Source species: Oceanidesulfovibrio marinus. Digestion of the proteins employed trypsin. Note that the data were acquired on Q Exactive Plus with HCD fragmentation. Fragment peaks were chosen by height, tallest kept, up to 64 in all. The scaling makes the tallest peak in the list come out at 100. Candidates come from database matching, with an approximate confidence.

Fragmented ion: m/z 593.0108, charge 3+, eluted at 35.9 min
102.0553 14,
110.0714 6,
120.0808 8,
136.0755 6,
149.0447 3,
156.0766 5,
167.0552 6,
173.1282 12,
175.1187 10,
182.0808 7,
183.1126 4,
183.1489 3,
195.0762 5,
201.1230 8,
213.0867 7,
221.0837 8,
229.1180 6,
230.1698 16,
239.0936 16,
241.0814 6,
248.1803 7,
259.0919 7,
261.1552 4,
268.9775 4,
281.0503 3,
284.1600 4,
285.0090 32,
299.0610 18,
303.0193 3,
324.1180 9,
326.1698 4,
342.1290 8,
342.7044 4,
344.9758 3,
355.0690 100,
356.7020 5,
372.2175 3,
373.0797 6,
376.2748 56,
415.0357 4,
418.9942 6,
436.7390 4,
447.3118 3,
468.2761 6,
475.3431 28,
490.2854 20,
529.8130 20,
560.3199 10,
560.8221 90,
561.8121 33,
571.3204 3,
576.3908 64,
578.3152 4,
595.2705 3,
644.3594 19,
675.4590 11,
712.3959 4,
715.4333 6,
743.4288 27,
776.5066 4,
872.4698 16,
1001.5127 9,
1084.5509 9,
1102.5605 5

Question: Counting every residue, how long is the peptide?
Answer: Length: 12 residues.

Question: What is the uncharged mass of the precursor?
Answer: 1776.011 Da, from (m/z − 1.00728) × 3.

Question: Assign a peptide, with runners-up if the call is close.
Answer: [+229.1629]-PYPGVEETVTVK[+229.1629]
Conf.: near certain

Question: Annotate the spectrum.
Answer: y3 at 576.3908, y1 at 376.2748, y2 at 475.3431, b5 at 743.4288, b2 at 490.2854, b4 at 644.3594, b6 at 872.4698, tag ion at 230.1698, imm E at 102.0553, y4 at 675.4590, b7 at 1001.5127, b8-H2O at 1084.5509, imm Y at 136.0755, a5 at 715.4333, b8 at 1102.5605, y5 at 776.5066